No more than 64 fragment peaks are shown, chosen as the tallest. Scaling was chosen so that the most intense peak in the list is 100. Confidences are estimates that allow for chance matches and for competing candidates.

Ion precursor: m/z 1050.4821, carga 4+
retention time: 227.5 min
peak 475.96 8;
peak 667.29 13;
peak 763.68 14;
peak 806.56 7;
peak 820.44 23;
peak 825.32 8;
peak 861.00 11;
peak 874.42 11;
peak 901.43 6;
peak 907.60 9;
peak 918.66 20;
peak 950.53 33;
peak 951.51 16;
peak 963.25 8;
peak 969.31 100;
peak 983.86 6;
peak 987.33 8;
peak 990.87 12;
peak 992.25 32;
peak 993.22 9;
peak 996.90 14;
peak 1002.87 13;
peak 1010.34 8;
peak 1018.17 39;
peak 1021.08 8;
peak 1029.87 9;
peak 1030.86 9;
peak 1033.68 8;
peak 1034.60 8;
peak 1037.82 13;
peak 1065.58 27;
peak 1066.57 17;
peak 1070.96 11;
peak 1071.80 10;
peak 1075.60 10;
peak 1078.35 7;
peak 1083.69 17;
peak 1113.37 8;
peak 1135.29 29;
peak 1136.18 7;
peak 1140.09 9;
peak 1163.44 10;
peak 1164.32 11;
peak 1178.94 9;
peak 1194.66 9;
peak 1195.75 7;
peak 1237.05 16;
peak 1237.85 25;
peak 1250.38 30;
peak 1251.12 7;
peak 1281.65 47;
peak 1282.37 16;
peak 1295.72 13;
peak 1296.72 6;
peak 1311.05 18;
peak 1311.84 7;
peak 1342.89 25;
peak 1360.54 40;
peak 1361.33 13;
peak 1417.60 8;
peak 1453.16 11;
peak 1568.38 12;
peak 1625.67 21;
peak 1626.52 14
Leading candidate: (tmt)-GC(cam)NIK(tmt)GEDDSWDFGTGAGFFVNATEDPWNTNYR
Estimated probability: 99%
Bonds covered: 15 of 32 | Protein match: S-formylglutathione hydrolase (Esd, B0BNE5) | Location: 87-119
Assigned peaks: y5 667.29 | y7 +PW 950.53 | y7^2 475.96 | y8 +D 1065.58 | y9 +E 1194.66 | y10 +T 1295.72 | y18^2 1029.87 | b11^2 861.00 | b12^2 +D 918.66 | b13^2 +F 992.25 | b17^2 1135.29 | b18^2 +G 1163.44 | b19^2 +F 1237.05 | b20^2 +F 1311.05 | b21^2 +V 1360.54 | b22^2 +N 1417.60 | b23^2 +A 1453.16 | b26^2 +TED 1625.67 | y7 iso1 951.51 | y8 iso1 1066.57 | y9 iso1 1195.75 | y10 iso1 1296.72

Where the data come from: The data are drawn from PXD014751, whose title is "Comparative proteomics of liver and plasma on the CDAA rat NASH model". The sample was obtained from Rattus norvegicus. Sample details: strain: Han Wistar (RjHan:WI); time: 12 weeks on diet; diet: CDAA and CSAA animals mixed in one TMT plex. Enzyme used for proteolysis: trypsin. MS instrument: Orbitrap Fusion Lumos | fragmentation: CID. Fragments were measured at unit resolution, so match them within 0.5 m/z.